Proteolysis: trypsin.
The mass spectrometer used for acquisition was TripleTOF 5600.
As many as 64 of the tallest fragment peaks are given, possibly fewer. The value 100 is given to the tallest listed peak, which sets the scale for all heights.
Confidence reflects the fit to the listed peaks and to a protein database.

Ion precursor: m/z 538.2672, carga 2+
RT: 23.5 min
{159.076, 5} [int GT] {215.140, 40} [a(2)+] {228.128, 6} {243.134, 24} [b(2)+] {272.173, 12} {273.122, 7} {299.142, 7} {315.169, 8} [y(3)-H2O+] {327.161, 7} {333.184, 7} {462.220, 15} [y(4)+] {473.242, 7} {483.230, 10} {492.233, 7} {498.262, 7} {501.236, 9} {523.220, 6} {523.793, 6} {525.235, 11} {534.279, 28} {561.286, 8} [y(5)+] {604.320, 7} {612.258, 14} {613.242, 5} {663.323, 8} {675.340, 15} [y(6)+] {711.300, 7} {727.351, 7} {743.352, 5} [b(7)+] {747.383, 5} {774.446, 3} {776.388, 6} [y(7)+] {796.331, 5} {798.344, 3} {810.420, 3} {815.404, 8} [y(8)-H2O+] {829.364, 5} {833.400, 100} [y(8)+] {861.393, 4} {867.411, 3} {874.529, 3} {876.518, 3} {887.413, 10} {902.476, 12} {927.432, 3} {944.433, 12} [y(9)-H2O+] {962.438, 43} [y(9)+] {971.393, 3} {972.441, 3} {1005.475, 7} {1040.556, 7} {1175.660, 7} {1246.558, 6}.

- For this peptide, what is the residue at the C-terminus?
  K = lysine.

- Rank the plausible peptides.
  {"LEGTNVEEGK": "confident"}